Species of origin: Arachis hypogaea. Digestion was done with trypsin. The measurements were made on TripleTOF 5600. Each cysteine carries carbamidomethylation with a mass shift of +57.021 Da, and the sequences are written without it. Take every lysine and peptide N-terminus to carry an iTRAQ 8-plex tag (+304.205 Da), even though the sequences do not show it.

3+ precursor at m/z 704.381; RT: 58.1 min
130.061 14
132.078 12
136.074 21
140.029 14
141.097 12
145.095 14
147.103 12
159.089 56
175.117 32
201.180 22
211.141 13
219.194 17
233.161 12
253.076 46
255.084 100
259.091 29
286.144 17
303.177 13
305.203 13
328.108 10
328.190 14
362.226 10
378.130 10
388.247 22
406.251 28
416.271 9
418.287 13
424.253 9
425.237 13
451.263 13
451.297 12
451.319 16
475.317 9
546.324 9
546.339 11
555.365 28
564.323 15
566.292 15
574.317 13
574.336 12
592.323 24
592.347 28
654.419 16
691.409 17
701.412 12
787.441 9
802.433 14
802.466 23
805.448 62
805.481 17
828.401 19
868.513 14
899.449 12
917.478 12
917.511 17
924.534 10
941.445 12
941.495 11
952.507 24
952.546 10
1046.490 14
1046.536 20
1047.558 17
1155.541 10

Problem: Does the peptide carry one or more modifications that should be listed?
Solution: No, none.

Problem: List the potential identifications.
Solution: TWVNFLEDTWVLQR - 0.99

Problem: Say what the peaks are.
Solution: 159.089 -> Imm-W | 175.117 -> y1 | 303.177 -> y2 | 574.336 -> b2-H2O | 592.347 -> b2 | 691.409 -> b3 | 701.412 -> y5 | 787.441 -> b4-H2O | 802.466 -> y6 | 805.448 -> b4 | 917.478 -> y7 | 952.507 -> b5 | 1046.536 -> y8

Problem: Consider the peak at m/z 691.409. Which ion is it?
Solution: The peak at m/z 691.409 is b3: the first 3 residues (TWV), charge 1+.

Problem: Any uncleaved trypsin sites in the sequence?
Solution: Zero.

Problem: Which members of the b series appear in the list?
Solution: b2, b3, b4 and b5.

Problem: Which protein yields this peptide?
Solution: Uncharacterized protein (Ahy_A09g041793, A0A445BDT0), residues 475 to 488; number of other genes with the same peptide: 2.